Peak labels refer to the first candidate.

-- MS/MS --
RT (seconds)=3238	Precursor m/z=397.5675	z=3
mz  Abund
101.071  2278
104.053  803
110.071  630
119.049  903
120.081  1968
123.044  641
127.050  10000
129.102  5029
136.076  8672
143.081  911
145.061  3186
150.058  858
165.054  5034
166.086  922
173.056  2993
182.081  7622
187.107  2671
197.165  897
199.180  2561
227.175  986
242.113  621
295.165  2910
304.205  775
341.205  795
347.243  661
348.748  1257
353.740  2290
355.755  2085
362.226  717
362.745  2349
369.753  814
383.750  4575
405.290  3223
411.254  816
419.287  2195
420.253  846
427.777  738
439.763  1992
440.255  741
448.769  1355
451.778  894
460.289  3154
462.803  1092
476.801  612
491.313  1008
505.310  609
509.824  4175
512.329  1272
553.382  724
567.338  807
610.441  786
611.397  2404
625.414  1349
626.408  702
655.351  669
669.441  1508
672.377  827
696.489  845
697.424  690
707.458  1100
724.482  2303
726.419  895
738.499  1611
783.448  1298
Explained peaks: y1 +Y = 182.081; y2 +L = 295.165; y7²⁺ = 460.289; y8²⁺ +V = 509.824; y9²⁺ +D = 567.338; b2 +GD = 173.056; b6 = 655.351; b7 +K = 783.448; b8²⁺ +I = 448.769; b9²⁺ +L = 505.310; y7-NH3²⁺ = 451.778; b8-H2O²⁺ = 439.763; b8-NH3²⁺ = 440.255; a2 = 145.061; internal-QRVK = 512.329; Q immonium = 101.071; Y immonium = 136.076
Match: GDVQRVKILY 0.99
Precursor error: -1.0 ppm
Matched intensity: 36%

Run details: The sample was obtained from Homo sapiens. Conditions of this sample: material: prefrontal cortex, sarkosyl-insoluble filament extract; clinical group: FTLD-TDP type C; extract: sarkosyl-insoluble, chymotrypsin digest; fraction: 3. Protein digestion was performed with chymotrypsin. Instrument: Q Exactive Plus (fragmentation by HCD).